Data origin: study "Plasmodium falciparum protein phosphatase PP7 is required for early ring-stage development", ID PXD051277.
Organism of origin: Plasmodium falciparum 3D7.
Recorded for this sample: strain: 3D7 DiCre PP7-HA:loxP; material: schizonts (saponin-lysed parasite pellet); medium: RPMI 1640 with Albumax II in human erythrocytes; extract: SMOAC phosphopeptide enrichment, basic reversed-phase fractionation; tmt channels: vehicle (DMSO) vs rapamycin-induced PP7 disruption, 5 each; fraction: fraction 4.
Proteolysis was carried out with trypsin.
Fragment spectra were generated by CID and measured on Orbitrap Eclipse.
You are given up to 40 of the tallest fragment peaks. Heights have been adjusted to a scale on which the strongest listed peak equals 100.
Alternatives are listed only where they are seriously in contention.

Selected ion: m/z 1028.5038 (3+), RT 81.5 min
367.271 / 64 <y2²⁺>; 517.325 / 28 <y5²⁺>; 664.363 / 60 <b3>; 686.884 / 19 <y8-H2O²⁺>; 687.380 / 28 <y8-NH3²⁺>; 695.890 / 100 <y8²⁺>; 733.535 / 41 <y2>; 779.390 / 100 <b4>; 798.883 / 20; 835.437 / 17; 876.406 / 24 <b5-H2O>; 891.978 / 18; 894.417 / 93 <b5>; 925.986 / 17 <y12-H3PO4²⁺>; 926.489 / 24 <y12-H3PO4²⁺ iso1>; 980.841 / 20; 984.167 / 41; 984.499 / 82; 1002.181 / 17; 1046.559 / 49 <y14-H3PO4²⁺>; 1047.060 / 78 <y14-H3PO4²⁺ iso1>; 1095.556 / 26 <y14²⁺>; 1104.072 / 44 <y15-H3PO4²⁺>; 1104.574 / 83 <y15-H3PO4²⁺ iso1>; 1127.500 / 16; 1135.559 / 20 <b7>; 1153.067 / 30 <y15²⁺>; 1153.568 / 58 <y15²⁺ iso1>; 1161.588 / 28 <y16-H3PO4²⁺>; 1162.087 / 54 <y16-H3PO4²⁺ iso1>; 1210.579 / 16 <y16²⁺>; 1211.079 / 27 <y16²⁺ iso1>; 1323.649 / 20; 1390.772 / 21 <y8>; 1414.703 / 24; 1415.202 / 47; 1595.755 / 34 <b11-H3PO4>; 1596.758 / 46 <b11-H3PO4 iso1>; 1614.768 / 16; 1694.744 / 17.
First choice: (tmt)-RYDDDIQS(ph)IYDNNEGQDK(tmt)K(tmt)
Conf.: fairly high, 90%
PTMs: a TMT 6/10/11-plex tag on the N-terminus, phosphorylation on S8, a TMT 6/10/11-plex tag on K18 and a TMT 6/10/11-plex tag on K19 | Precursor error: +1.4 ppm | Share of listed intensity explained: 77% | Cleavages seen: 7 of 18 | Source protein: Uncharacterized protein (PF3D7_1320700, Q8IEA7) | Organism: Plasmodium falciparum | Observed mass: 3082.490 Da | Order not fixed by the main ion series: R1-D3, I6-Q7, S8-D11, N12-E14, G15-D17